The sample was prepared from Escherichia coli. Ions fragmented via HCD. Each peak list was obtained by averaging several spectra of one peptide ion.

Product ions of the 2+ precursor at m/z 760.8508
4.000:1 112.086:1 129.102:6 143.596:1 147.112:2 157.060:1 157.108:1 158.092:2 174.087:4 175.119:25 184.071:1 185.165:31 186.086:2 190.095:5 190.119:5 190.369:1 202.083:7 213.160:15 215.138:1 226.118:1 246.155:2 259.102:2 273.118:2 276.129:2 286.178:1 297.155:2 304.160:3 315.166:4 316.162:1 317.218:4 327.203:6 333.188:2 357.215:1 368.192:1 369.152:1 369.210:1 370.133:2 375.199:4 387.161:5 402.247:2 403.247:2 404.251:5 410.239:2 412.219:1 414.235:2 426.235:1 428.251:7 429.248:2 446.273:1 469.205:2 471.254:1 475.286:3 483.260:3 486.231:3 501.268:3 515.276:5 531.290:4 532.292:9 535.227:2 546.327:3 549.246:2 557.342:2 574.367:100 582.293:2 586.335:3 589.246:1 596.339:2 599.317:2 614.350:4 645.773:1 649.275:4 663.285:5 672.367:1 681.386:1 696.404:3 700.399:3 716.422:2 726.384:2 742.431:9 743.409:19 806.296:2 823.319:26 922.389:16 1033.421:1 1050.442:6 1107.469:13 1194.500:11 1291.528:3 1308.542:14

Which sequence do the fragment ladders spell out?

The 2+ precursor at m/z 760.8508 corresponds to a neutral mass of 1519.687 Da.

y ladder, starting at 19.018 for water plus a proton, read from the C-terminus:
y1 175.119: +156.101 = R
y2 304.160: +129.041 = E
y3 375.199: +71.039 = A
y? 549.246: +174.047 = possibly A + C, or S + S
y? 663.285: +114.039 = N
y? 823.319: +160.034 = possibly C + G
y? 922.389: +99.070 = V
y? 1050.442: +128.053 = Q
y? 1107.469: +57.027 = G
y? 1194.500: +87.031 = S
y? 1308.542: +114.042 = N
Last y -> MH+ (whole peptide): 212.15 = possibly L/I + V

From the N-terminus, the b series, with one proton (1.007) as its origin:
b2 213.160: +212.153 = possibly L/I + V
b3 327.203: +114.043 = N
b4 414.235: +87.032 = S
b5 471.254: +57.019 = G
b6 599.317: +128.063 = Q

That gives <gap 212.153>NSGQV<gap 160.034>N<gap 174.047>AER; these steps do not settle the rest.

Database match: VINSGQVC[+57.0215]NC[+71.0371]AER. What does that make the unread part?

The gap of 212.153 is VI, calculated 212.152.
The gap of 160.034 is C[+57.0215], calculated 160.031.
The gap of 174.047 is C[+71.0371], calculated 174.046.
The peptide's calculated mass is 1519.687 Da.

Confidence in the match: very strong, 99%
Assigned peaks:
immonium R-17 112.086
y1-18 157.108
y1-17 158.092
int(NS-28) 174.087
y1 175.119
int(NS-18) 184.071
a2 185.165
int(GQ) 186.086
int(NS) 202.083
b2 213.160
int(NSG) 259.102
int(SGQ) 273.118
int(INS-18) 297.155
y2 304.160
int(INS) 315.166
b3 327.203
y3 375.199
int(NSGQ) 387.161
b4 414.235
b5 471.254
y4 549.246
b6-17 582.293
y10-17^2+ 589.246
b6 599.317
y11-18^2+ 645.773
y5 663.285
y6-17 806.296
y6 823.319
y7 922.389
y8-17 1033.421
y8 1050.442
y9 1107.469
y10 1194.500
y11-17 1291.528
y11 1308.542